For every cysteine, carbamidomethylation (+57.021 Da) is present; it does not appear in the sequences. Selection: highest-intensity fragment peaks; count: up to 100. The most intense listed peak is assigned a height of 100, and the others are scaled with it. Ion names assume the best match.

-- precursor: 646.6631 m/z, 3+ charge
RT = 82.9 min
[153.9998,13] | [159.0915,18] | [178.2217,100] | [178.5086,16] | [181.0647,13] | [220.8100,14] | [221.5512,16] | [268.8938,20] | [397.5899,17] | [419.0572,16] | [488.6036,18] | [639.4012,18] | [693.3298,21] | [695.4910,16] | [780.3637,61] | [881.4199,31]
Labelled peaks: 693.3298 = y5, 780.3637 = y6, 881.4199 = y7, 159.0915 = immonium W
Candidate peptides:
1) SIK[GG]SILDWTSFNQER (60%)
Precursor neutral mass: 1936.967 Da

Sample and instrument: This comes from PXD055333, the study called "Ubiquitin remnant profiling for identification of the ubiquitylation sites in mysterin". Sample: Homo sapiens. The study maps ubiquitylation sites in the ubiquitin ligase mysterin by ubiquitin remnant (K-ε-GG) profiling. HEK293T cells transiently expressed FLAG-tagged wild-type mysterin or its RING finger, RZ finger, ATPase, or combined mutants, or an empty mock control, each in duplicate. The sample was digested using trypsin. Setup: Orbitrap Fusion Lumos, HCD.